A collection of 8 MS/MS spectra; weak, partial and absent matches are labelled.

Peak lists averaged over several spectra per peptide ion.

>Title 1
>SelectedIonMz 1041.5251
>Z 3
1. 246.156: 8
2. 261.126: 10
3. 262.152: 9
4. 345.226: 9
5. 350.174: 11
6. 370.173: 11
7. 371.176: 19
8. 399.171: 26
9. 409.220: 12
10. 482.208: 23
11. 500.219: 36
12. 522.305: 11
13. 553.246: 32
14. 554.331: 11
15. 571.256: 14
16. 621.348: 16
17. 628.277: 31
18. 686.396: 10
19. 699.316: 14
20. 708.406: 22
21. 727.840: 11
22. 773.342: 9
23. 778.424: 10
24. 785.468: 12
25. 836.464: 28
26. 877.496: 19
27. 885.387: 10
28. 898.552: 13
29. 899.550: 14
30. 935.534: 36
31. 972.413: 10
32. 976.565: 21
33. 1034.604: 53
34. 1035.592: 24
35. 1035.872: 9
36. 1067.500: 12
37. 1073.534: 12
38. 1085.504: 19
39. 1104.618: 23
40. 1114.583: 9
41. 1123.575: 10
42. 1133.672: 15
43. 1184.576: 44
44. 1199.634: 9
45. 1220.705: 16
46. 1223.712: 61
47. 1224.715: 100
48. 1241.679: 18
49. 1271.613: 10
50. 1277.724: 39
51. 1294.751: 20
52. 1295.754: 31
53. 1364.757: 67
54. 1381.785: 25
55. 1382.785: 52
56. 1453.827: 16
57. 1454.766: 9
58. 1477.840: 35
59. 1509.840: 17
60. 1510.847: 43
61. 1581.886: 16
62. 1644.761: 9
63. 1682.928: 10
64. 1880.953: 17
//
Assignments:
262.15 → y2
409.22 → y3
522.31 → y4
708.41 → y6
836.46 → y7
935.53 → y8
1034.60 → y9
1133.67 → y10
1220.71 → y11
1277.72 → y12
1364.76 → y13
1477.84 → y14
1035.59 → y9 iso1
Candidate: SGSHGMTLN[Deamidated]SLVSGGC[Carbamidomethyl]VISGSVVVQSVLFSR, probability 90%
Bond coverage: 12 of 30 | Protein's organism: Escherichia coli | Stretches of unproven order: S1-V17, S26-V27, S30-R31

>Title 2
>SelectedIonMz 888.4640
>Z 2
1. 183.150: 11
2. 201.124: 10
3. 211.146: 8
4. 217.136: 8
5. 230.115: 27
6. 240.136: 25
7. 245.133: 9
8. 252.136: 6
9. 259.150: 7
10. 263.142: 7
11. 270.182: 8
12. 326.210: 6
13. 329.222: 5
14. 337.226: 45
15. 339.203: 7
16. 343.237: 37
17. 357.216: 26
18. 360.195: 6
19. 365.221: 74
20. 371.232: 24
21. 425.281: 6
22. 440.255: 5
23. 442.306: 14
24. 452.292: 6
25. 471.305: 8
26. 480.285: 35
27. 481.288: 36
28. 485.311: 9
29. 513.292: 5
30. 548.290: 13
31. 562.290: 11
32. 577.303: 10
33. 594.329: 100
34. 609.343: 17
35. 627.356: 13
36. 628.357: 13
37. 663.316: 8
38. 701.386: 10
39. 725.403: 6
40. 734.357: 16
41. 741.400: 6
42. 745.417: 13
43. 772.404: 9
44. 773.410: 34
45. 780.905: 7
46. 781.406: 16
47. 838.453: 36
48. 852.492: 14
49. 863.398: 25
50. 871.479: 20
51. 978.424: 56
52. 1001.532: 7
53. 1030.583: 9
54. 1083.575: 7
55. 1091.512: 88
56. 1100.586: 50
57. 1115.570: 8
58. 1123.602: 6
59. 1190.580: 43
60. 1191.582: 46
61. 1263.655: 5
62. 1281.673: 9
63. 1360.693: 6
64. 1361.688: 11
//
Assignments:
548.29 → y4
663.32 → y5
734.36 → y6
863.40 → y7
978.42 → y8
1091.51 → y9
1190.58 → y10
1360.69 → y12
780.91 → y14^2
329.22 → b3
270.18 → int(GLV)
357.22 → int(SGLV)
371.23 → int(LSGL)
1191.58 → y10 iso1
Candidate: SKLSGLVLDEADEMLR, probability 99%
Bond coverage: 10 of 15 | Protein's organism: Escherichia coli | Stretches of unproven order: S1-K2, G5-L6, E13-R16

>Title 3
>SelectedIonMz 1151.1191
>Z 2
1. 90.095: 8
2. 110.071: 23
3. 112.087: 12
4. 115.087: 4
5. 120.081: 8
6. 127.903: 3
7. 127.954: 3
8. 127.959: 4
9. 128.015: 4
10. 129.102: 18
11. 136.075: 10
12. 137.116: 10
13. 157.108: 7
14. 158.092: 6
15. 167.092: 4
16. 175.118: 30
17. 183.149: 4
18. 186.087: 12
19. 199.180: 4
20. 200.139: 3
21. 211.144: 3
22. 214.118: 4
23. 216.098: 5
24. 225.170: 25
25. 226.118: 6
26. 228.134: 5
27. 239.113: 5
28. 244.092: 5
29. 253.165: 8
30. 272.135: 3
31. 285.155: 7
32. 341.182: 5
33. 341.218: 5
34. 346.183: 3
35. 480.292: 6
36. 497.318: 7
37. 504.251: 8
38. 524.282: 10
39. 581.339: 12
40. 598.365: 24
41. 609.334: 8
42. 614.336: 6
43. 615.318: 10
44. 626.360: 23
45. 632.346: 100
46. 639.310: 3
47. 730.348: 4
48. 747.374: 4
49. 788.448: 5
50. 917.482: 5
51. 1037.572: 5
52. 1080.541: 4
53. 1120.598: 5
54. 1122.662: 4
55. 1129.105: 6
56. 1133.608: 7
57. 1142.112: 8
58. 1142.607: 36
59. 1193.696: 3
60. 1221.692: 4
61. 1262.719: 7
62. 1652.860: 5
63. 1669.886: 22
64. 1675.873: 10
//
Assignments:
175.12 → y1
346.18 → y3
504.25 → y5
632.35 → y6
747.37 → y7
917.48 → y9
1080.54 → y10
1675.87 → y17
497.32 → b4
626.36 → b5
1037.57 → b10
1221.69 → b12
1669.89 → b16
157.11 → y1-H2O
158.09 → y1-NH3
272.14 → y2-NH3
614.34 → y6-H2O
615.32 → y6-NH3
730.35 → y7-NH3
253.17 → b2-NH3
480.29 → b4-NH3
609.33 → b5-NH3
1652.86 → b16-NH3
598.37 → a5
1193.70 → a12
1142.11 → precursor-H2O^2
1142.61 → precursor-NH3^2
200.14 → int(IN-CO)
214.12 → int(AAA)
216.10 → int(GTG)
228.13 → int(IN)
244.09 → int(NE)
341.18 → int(PTAA)
341.22 → int(IIN)
112.09 → R-NH3 immonium
136.08 → Y immonium
Candidate: RIINEPTAAALAYGLDKGTGNR, probability 90%
Bond coverage: 10 of 21 | Protein's organism: Escherichia coli | Stretches of unproven order: R1-N4, P6-A10, L11-A12, G14-L15, G18-T19, G20-N21

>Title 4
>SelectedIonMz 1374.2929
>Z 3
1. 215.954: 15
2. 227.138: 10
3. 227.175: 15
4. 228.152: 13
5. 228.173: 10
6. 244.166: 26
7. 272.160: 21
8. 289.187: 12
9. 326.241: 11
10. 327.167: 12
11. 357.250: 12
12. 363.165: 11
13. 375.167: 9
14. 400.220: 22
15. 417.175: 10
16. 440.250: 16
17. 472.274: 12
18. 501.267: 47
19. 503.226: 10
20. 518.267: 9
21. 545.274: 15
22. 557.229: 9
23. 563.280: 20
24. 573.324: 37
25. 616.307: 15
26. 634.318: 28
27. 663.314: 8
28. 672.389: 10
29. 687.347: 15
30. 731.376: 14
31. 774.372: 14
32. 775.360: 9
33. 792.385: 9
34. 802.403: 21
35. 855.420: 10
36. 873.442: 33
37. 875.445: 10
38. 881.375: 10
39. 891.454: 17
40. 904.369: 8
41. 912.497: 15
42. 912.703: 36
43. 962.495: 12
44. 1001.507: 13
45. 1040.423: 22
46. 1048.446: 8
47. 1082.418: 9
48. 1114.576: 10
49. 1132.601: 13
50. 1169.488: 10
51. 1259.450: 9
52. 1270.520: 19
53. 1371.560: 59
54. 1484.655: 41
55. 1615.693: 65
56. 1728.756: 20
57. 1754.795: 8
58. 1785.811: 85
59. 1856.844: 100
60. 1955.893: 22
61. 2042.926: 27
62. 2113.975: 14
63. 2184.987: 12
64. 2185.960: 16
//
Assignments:
1082.42 → y13
1615.69 → y33^2
272.16 → b3
400.22 → b4
563.28 → b5
634.32 → b6
792.39 → b8
891.45 → b9
962.50 → b10
1132.60 → b12
2113.98 → b20
2042.93 → y23-CH4SO
545.27 → b5-H2O
616.31 → b6-H2O
687.35 → b7-H2O
774.37 → b8-H2O
775.36 → b8-NH3
873.44 → b9-H2O
1001.51 → b11-H2O
1114.58 → b12-H2O
244.17 → a3
363.17 → int(QYA)
Candidate: SALQYAASVAGLM[Oxidation]ITTEC[Carbamidomethyl]MVTDLPKNDAADLGAAGGM[Oxidation]GGM[Oxidation]GG, probability 40%; SALQYAASVAGLMITTEC[Carbamidomethyl]M[Oxidation]VTDLPKNDAADLGAAGGM[Oxidation]GGM[Oxidation]GG, probability 35%; SALQYAASVAGLM[Oxidation]ITTEC[Carbamidomethyl]M[Oxidation]VTDLPKNDAADLGAAGGMGGM[Oxidation]GG, probability 5%; SALQYAASVAGLM[Oxidation]ITTEC[Carbamidomethyl]M[Oxidation]VTDLPKNDAADLGAAGGM[Oxidation]GGMGG, probability 5%
The site of the modification is ambiguous.
Protein's organism: Escherichia coli

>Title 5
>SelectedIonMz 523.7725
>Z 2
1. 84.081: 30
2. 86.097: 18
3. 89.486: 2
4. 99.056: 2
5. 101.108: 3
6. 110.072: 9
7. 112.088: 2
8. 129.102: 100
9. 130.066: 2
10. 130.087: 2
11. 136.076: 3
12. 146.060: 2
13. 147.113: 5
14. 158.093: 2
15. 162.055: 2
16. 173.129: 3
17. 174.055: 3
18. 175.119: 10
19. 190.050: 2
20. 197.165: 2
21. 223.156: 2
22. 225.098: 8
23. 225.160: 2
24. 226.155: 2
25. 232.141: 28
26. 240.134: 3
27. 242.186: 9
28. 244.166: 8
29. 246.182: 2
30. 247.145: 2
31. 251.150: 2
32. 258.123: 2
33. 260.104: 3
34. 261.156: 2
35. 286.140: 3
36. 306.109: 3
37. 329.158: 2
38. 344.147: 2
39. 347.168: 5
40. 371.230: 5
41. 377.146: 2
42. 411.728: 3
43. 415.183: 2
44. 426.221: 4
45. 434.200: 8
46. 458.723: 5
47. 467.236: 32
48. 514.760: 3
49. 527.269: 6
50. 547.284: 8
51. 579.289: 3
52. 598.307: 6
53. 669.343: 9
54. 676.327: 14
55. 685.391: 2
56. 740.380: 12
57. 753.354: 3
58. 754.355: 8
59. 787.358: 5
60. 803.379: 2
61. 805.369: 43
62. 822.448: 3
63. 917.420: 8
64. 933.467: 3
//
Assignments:
147.11 → y1
244.17 → y2
685.39 → y7
822.45 → y8
411.73 → y8^2
225.10 → b2
803.38 → b8
129.10 → y1-H2O
130.09 → y1-NH3
226.16 → y2-H2O
344.15 → b3-H2O
84.08 → K-NH3 immonium
86.10 → L/I immonium
101.11 → K immonium
110.07 → H immonium
Candidate: SHHN[Deamidated]VGGLPK, probability 90%
Bond coverage: 4 of 9 | Protein's organism: Escherichia coli | Stretches of unproven order: S1-H2, N4-L8

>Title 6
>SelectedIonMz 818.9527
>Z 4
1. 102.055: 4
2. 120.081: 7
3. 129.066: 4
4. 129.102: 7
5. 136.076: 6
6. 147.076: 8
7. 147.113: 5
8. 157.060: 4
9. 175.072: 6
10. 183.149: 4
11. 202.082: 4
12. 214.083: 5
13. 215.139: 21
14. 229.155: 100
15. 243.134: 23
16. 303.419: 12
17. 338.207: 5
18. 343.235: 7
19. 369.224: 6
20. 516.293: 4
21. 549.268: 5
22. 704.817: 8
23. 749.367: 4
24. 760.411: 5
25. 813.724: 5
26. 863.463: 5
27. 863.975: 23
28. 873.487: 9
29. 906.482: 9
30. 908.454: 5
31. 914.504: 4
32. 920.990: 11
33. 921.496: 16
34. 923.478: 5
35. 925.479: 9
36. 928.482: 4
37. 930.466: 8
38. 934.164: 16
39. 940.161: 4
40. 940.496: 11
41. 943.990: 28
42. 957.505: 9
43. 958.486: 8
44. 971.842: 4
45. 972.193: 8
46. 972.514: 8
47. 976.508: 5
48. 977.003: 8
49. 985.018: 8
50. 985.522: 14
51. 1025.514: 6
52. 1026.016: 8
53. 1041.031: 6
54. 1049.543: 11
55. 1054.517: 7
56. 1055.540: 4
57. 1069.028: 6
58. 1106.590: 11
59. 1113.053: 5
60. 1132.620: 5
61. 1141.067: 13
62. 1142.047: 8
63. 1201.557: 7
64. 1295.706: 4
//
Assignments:
229.16 → y2
202.08 → b2
549.27 → b5
749.37 → b7
957.51 → b18^2
1055.54 → b20^2
906.48 → b27^3
940.16 → b28^3
972.51 → b9-H2O
102.06 → E immonium
120.08 → F immonium
940.50 → b28^3 iso1
Candidate: SNTFVAELKGKQPGEVEVPVIGGHSGVTILPL, probability 90%
Bond coverage: 8 of 31 | Protein's organism: Escherichia coli | Stretches of unproven order: S1-N2, T3-V5, A6-E7, L8-V18, P19-V20, I21-V27, P31-L32

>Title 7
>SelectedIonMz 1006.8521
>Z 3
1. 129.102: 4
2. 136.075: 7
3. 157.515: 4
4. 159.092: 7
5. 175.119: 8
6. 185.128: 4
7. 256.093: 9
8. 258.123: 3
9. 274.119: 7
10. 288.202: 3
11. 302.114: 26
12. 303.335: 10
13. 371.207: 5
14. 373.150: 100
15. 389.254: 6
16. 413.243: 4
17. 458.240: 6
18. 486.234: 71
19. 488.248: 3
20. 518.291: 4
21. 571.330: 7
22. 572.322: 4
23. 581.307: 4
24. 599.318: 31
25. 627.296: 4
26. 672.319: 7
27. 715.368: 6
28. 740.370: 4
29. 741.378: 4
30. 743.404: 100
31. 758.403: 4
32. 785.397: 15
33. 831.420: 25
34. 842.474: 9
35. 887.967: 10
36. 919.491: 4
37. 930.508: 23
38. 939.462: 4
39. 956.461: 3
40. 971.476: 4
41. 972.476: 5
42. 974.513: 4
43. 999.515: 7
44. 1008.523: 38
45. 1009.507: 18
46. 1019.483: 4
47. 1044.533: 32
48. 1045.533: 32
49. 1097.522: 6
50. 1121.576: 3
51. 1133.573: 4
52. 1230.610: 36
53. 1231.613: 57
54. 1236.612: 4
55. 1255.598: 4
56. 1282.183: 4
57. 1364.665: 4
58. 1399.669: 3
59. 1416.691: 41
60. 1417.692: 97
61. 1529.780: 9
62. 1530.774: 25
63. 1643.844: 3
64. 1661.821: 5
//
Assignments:
974.51 → y9
1121.58 → y10
1236.61 → y11
1364.67 → y12
1661.82 → y15
831.42 → y15^2
887.97 → y16^2
129.10 → y1-H2O
715.37 → y6-H2O
1643.84 → y15-H2O
627.30 → b5-NH3
Candidate: RQPN[Deamidated]FTEKLELPSLQDFGALLEEQSK, probability 50%; QRPN[Deamidated]FTEKLELPSLQDFGALLEEQSK, probability 5%
These differ by one swap of neighbours.

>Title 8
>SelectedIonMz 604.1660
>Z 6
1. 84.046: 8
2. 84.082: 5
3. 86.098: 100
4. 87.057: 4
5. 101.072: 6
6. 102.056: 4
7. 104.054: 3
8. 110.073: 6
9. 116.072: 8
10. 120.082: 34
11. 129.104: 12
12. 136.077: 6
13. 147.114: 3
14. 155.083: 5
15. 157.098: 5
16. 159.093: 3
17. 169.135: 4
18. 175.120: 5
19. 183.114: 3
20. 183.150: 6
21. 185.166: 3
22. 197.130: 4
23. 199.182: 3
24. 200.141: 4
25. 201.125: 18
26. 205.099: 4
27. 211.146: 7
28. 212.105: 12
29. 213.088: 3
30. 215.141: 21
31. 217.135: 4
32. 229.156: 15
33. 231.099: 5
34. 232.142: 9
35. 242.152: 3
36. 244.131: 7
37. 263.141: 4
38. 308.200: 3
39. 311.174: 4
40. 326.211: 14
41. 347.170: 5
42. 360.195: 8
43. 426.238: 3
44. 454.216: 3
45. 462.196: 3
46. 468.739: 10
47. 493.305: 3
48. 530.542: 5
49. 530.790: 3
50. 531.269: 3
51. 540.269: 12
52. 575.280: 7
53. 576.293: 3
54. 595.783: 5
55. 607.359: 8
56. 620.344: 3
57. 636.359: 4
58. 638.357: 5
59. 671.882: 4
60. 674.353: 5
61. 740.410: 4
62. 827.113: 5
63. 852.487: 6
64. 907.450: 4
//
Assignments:
175.12 → y1
232.14 → y2
347.17 → y3
462.20 → y4
575.28 → y5
674.35 → y6
493.31 → b8^2
607.36 → b10^2
671.88 → b11^2
636.36 → b16^3
827.11 → b21^3
200.14 → int(KA)
213.09 → int(PD)
242.15 → int(LQ)
84.05 → E-H2O immonium
84.08 → K-NH3 immonium
86.10 → L/I immonium
87.06 → N immonium
101.07 → Q immonium
102.06 → E immonium
110.07 → H immonium
120.08 → F immonium
136.08 → Y immonium
576.29 → y5 iso1
Candidate: RRPYSVILLDEVEKAHPDVFNILLQVLDDGR, probability 90%
Bond coverage: 11 of 30 | Protein's organism: Escherichia coli | Stretches of unproven order: R1-L8, L9-D10, V12-H16, P17-N21, I22-Q25

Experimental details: The sample material stems from Escherichia coli. Fragmentation technique: HCD.